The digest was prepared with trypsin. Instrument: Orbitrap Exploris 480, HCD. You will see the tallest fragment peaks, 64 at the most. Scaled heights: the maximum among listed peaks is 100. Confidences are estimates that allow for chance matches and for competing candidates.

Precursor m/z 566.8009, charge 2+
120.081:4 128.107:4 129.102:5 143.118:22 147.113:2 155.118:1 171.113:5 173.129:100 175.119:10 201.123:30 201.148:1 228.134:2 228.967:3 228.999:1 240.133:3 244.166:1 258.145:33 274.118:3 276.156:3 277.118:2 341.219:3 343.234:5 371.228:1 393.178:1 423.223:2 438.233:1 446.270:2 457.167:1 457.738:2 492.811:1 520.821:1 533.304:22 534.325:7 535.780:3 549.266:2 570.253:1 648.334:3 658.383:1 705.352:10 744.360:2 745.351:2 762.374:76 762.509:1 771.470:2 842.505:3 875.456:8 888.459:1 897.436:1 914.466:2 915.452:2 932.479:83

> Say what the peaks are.
ion	m/z
y1 +R	175.119
y4 +GTI	446.270
y5 +S	533.304
y6 +D	648.334
y7 +G	705.352
y8 +G	762.374
y9 +I	875.456
y9^2	438.233
y10 +G	932.479
b2 +TV	201.123
b3 +G	258.145
b4 +I	371.228
y8-17	745.351
y10-18	914.466
y10-17	915.452
y10-18^2	457.738
b3-18	240.133
a2	173.129
a4	343.234
int(GI-28)	143.118
int(GI)	171.113
int(GIG)	228.134

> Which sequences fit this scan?
TVGIGGDSGTIR (prob. 99%)

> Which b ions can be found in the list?
b2, b3 and b4.

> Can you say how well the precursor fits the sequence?
The expected m/z is 566.8015, making the error -1.0 ppm.